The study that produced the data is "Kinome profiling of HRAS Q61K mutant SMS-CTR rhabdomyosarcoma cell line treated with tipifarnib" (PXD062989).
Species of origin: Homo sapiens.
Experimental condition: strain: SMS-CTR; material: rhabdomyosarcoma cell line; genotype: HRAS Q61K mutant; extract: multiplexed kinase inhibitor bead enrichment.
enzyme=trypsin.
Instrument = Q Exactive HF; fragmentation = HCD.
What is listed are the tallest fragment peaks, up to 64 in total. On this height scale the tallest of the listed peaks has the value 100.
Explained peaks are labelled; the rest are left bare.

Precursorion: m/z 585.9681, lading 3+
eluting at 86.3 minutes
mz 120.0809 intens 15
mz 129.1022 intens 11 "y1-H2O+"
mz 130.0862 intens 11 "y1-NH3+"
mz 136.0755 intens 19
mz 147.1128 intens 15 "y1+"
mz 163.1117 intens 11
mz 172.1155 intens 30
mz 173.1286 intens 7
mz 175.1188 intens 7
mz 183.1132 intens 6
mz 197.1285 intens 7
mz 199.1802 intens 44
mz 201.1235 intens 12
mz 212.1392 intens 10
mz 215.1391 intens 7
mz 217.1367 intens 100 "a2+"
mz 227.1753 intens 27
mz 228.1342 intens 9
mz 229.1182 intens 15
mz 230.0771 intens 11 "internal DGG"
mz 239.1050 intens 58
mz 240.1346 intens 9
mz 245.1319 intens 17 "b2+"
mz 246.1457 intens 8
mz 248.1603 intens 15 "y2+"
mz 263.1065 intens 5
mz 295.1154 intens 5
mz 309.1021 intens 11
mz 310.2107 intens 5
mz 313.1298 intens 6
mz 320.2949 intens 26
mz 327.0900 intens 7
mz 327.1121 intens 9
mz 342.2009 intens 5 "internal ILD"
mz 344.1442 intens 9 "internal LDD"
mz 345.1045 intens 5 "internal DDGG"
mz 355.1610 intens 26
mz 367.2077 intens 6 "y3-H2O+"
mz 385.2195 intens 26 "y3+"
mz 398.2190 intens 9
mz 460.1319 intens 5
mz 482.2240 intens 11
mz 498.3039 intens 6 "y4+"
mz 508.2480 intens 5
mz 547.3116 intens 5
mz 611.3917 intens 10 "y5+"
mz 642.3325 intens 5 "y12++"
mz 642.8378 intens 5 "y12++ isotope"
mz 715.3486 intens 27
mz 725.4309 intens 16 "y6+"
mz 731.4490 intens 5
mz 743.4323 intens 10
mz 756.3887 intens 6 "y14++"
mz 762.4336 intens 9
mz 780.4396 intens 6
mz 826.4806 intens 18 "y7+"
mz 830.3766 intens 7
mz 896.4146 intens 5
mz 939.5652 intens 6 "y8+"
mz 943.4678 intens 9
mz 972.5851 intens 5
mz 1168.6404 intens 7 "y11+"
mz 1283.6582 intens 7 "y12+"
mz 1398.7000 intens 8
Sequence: MILDDGGDLTNLIHTK
Estimated confidence: 99%
Modified residues: none
Calculated mass: 1754.8873 Da
Bond coverage: 11 of 15
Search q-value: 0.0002
Source protein: Adenosylhomocysteinase (AHCY, P23526)
Peptide ends: one end was not made by the enzyme
Order not shown by the fragments: M1-I2, L3-D4, G6-D8